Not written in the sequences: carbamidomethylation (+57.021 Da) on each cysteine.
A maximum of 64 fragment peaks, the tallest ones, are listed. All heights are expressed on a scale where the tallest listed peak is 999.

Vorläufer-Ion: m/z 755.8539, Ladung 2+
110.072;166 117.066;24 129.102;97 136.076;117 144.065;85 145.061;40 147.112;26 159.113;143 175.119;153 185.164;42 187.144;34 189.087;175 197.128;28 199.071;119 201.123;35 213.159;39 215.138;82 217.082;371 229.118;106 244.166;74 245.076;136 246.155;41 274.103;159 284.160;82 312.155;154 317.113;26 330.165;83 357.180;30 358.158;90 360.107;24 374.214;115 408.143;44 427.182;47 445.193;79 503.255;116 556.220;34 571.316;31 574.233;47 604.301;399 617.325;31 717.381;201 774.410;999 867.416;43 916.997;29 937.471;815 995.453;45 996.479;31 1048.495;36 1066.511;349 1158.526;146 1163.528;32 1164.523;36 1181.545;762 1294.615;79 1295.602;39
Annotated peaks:
y1+ +R 175.12
y2+ +A 246.16
y3+ +Q 374.21
y4+ +E 503.26
y5+ +T 604.30
y6+ +L 717.38
y7+ +G 774.41
y8+ +Y 937.47
y9+ +E 1066.51
y10+ +D 1181.55
y11+ +I 1294.62
b2+ +N[+0.9840]T 217.08
b3+ +I 330.17
b4+ +D 445.19
b5+ +E 574.23
y9-H2O+ 1048.50
y10-H2O+ 1163.53
y10-NH3+ 1164.52
b2-H2O+ 199.07
b3-H2O+ 312.16
b4-H2O+ 427.18
b5-H2O+ 556.22
a2+ 189.09
internal-TI-CO 187.14
internal-TI-H2O 197.13
internal-ID-CO 201.12
internal-TI 215.14
internal-ID 229.12
internal-DE 245.08
internal-IDE 358.16
Y immonium 136.08
Interpretation: N[+0.9840]TIDEYGLTEQAR - confident
Calculated monoisotopic mass: 1509.6947 Da
Matched intensity: 80%
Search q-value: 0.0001
Protein's organism: Streptococcus mutans
Observed mass: 1509.693 Da
Residues whose order the peaks leave open: N1-T2

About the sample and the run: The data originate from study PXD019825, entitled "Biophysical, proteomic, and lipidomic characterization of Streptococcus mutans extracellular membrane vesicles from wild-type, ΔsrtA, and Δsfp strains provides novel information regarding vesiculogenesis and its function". The sample material stems from Streptococcus mutans serotype C. Experimental condition: material: cytoplasmic membrane; medium: Terleckyj defined medium; genotype: srtA deletion. The proteins had been digested by trypsin. Instrument used: Q Exactive HF.